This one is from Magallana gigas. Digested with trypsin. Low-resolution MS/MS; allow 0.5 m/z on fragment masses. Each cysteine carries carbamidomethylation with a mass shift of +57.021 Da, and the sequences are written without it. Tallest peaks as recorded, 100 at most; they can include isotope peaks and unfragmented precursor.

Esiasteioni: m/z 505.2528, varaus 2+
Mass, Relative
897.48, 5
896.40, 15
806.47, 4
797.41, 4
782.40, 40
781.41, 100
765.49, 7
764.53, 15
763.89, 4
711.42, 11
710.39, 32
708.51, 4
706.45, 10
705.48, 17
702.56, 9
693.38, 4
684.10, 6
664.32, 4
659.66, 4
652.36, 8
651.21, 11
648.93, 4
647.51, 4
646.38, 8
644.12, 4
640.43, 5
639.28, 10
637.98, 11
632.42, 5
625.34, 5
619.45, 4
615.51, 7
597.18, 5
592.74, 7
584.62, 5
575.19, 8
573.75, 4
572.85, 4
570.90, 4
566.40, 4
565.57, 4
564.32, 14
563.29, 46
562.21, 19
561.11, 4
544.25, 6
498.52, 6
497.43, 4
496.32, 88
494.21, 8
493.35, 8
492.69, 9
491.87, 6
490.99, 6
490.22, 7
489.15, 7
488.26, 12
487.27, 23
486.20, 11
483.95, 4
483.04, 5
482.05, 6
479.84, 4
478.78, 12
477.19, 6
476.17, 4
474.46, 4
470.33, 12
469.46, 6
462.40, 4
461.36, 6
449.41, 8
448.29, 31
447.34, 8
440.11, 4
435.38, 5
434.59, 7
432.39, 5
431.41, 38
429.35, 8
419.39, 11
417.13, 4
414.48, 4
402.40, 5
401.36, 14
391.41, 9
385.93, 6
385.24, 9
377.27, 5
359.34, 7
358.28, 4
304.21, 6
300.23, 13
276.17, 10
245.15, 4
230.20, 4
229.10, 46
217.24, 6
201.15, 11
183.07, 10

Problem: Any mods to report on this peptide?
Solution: No modification to report.

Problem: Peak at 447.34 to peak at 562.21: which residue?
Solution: The observed gap, 114.87, agrees with the residue mass of aspartate (D), 115.03.

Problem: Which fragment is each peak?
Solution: 448.29 [y(4)]; 563.29 [y(5) +D]; 710.39 [y(6) +F]; 781.41 [y(7) +A]; 391.41 [y(7)²⁺]; 896.40 [y(8) +D]; 229.10 [b(2) +LD]; 300.23 [b(3) +A]; 447.34 [b(4) +F]; 562.21 [b(5) +D]; 806.47 [b(7) +PF]; 693.38 [y(6)-NH3]; 544.25 [b(5)-H2O]; 201.15 [a(2)]; 496.32 [parent-H2O²⁺]; 449.41 [y(4)+i]; 564.32 [y(5)+i]; 711.42 [y(6)+i]; 782.40 [y(7)+i]; 897.48 [y(8)+i]

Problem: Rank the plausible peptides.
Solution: LDAFDPFGK, high

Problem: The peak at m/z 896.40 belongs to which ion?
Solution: Peak at m/z 896.40, assigned y(8): the last 8 residues (DAFDPFGK), charge 1+.